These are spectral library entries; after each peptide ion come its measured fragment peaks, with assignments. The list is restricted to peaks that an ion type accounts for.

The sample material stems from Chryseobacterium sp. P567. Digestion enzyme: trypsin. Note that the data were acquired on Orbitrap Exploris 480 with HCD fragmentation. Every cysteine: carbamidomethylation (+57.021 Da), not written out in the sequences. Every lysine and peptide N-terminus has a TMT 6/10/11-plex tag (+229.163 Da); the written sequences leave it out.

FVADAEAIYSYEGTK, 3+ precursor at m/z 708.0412
1) 120.081:26 (immonium F)
2) 136.076:74 (immonium Y)
3) 201.087:7 (AE internal)
4) 223.108:15 (YS-CO internal)
5) 230.170:25 (cleaved tag)
6) 233.093:4 (YS-H2O internal)
7) 251.102:10 (YS internal)
8) 265.118:4 (YE-CO internal)
9) 293.113:5 (YE internal)
10) 376.276:47 (y1)
11) 377.239:4 (b1)
12) 476.306:6 (b2)
13) 477.324:14 (y2)
14) 516.334:8 (y3-H2O)
15) 534.345:68 (y3)
16) 547.344:8 (b3)
17) 645.376:9 (y4-H2O)
18) 662.371:40 (b4)
19) 663.386:43 (y4)
20) 733.408:35 (b5)
21) 826.449:22 (y5)
22) 834.453:5 (a6)
23) 862.449:62 (b6)
24) 905.493:5 (a7)
25) 913.482:24 (y6)
26) 933.487:100 (b7)
27) 1046.570:27 (b8)
28) 1058.536:4 (y7-H2O)
29) 1076.545:14 (y7)
30) 1278.655:6 (b10-H2O)
Assignment confidence: 0.99

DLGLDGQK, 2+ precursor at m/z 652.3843
1) 230.170:88 (cleaved tag)
2) 345.197:65 (b1)
3) 376.276:44 (y1)
4) 430.287:12 (a2)
5) 458.281:24 (b2)
6) 504.333:5 (y2)
7) 515.302:26 (b3)
8) 561.355:100 (y3)
9) 600.391:10 (a4)
10) 628.386:16 (b4)
11) 643.378:14 (precursor-H2O 2+)
12) 676.382:23 (y4)
13) 743.413:85 (b5)
14) 789.468:8 (y5)
15) 800.435:8 (b6)
16) 846.487:28 (y6)
17) 900.493:6 (a7)
18) 928.487:16 (b7)
19) 959.571:33 (y7)
Assignment confidence: 0.99